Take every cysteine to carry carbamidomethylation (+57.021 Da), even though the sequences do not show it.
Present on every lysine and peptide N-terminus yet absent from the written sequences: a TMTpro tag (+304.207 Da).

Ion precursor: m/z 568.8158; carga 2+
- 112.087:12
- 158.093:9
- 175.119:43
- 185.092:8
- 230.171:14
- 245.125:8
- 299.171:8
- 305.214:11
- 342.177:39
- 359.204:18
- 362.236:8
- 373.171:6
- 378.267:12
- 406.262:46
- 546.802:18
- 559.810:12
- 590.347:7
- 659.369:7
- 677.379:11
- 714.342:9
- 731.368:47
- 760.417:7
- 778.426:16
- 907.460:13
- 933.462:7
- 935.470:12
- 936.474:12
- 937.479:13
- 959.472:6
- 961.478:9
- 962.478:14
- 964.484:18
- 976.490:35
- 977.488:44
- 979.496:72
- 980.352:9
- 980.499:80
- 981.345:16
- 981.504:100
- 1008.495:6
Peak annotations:
731.368 y7
406.262 b1
175.119 y1
342.177 y3-NH3
359.204 y3
778.426 b5
112.087 imm(R-NH3)
378.267 a1
559.810 precursor-H2O^2
305.214 cleaved tag
677.379 b4
714.342 y7-NH3
158.093 y1-NH3
245.125 y2-NH3
760.417 b5-H2O
590.347 b3
659.369 b4-H2O
373.171 PSST internal
Peptide candidates: {"TPSSTPSR": 0.99}
Modifications: only the fixed ones; Monoisotopic mass: 1135.6158 Da; Precursor mass error: +1.1 ppm; Bond coverage: 5 of 7; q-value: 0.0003; Protein: Protein KINESIN LIGHT CHAIN-RELATED 1 (KLCR1, O81629); Neutral mass: 1135.617 Da; Stretches of unproven order: P2-S3, P6-S7

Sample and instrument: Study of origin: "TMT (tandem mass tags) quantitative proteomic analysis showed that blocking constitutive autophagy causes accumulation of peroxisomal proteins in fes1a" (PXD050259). The sample analysed here came from Arabidopsis thaliana. The study asks how autophagy contributes to acquired thermotolerance in Arabidopsis lacking the HSP70 co-chaperone FES1a. atg7 and atg7 fes1a seedlings were heat-acclimated, exposed to lethal heat stress and allowed to recover for 24 h, with unstressed seedlings as controls, in three biological replicates. Proteomes were compared by TMT quantitative proteomics. Experimental condition: material: seedlings; medium: MS solid medium. Proteins were subjected to digestion with trypsin. For these measurements the instrument was Q Exactive HF and fragmentation was done by HCD.